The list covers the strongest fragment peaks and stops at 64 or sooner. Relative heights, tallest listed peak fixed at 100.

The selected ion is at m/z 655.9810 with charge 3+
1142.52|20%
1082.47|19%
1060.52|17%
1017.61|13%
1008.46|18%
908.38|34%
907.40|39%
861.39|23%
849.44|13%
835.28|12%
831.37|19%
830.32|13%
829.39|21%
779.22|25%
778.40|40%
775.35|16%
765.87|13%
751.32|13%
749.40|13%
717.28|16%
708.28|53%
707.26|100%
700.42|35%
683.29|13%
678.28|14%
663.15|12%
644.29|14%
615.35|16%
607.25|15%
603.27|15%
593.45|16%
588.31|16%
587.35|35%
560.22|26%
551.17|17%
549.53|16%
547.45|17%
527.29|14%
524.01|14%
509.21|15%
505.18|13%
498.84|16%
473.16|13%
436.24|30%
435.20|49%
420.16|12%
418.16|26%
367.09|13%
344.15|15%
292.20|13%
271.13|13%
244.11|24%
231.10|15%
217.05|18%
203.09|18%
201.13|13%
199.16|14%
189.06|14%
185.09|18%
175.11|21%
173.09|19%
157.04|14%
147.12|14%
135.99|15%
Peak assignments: 147.12 -> y1; 244.11 -> y2 or b2; 418.16 -> b4; 505.18 -> b5; 560.22 -> b11-H2O 2+; 587.35 -> y5; 588.31 -> y5 iso1; 700.42 -> y6; 707.26 -> b7; 708.28 -> b7 iso1; 775.35 -> y14 2+; 778.40 -> b8; 779.22 -> b8 iso1; 829.39 -> y7; 830.32 -> y7 iso1; 907.40 -> b9; 1008.46 -> b10
Likeliest peptide: RSSSSSDAETEELTELPK
Estimated confidence: very strong
PTMs: none
Molecular formula: C79H132N22O36
Theoretical neutral mass: 1964.9175 Da
Mass error: +1.9 ppm
Matched intensity: 40%
Protein match: Transposase (Tery_3743, Q10Y78)
Location: 109-126
Organism: Trichodesmium erythraeum
Precursor neutral mass: 1964.921 Da
Residues whose order the peaks leave open: R1-S4, S6-D7, T14-P17

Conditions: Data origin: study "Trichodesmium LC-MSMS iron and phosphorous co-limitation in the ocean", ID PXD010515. Organism(s): Trichodesmium erythraeum IMS101. Proteins extracted, embedded in polyacrylamide tube gel, reduced, alkylated, trypsin digested, peptides extracted; label-free LC-MS/MS on Orbitrap Fusion. Recorded for this sample: strain: IMS101. Digested with trypsin. Instrument of acquisition: Orbitrap Fusion. Fragment tolerance: 0.5 m/z.